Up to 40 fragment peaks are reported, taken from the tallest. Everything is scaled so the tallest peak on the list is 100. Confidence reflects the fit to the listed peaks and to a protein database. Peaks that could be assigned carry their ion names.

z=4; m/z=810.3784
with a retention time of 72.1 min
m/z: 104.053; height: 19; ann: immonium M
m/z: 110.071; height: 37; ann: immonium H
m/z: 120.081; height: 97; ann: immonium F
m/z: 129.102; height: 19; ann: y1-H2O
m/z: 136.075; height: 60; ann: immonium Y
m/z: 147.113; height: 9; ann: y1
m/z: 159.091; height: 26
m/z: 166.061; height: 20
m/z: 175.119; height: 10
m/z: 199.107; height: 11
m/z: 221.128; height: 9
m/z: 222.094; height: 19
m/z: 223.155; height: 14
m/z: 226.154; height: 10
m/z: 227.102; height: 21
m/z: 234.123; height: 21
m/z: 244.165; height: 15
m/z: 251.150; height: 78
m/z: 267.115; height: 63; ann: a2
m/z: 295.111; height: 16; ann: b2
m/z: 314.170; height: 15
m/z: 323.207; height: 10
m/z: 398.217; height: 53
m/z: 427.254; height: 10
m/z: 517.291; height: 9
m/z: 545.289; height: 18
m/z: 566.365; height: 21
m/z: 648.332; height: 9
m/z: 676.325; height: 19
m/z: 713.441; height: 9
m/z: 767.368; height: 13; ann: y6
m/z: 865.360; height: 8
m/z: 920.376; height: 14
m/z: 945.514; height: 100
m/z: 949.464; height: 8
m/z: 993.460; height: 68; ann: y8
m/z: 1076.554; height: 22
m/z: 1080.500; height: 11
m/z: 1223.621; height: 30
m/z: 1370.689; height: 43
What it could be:
1. MYTFVTSHLPPGFNEYDFVPESFDRDK	0.60

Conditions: The digest was prepared with trypsin. The measurements used Q Exactive as the mass spectrometer and HCD for fragmentation.